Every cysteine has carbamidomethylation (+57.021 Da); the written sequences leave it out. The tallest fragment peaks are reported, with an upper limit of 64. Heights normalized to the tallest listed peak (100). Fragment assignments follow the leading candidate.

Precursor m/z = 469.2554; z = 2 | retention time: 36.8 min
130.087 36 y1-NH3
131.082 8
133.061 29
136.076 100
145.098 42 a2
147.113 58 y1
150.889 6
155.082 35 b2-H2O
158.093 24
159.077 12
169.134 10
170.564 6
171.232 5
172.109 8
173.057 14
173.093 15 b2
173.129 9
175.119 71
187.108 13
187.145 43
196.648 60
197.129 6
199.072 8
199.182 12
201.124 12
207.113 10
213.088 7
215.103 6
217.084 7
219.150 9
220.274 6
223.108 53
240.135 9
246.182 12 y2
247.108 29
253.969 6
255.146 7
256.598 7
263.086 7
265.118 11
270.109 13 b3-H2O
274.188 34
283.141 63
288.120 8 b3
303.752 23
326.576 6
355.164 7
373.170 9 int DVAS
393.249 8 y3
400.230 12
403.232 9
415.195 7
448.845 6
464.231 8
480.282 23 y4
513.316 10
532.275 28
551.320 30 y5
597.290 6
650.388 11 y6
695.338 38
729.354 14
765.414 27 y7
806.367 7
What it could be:
1) ATDVASFVK (high)
Elemental formula: C42H68N10O14
Backbone bonds with an ion: 7 of 8
From protein: mitogen-activated protein kinase kinase (MAP2K6, A0A3Q2HTP6)
Position in protein: 349-357
Organism: Equus caballus
Order taken from the database: A1-T2

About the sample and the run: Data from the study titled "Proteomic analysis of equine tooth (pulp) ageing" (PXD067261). Organism(s): Equus caballus. Experimental condition: material: dental pulp of cheek tooth; extract: guanidine hydrochloride extract. Digest: trypsin. Acquisition instrument: Q Exactive HF.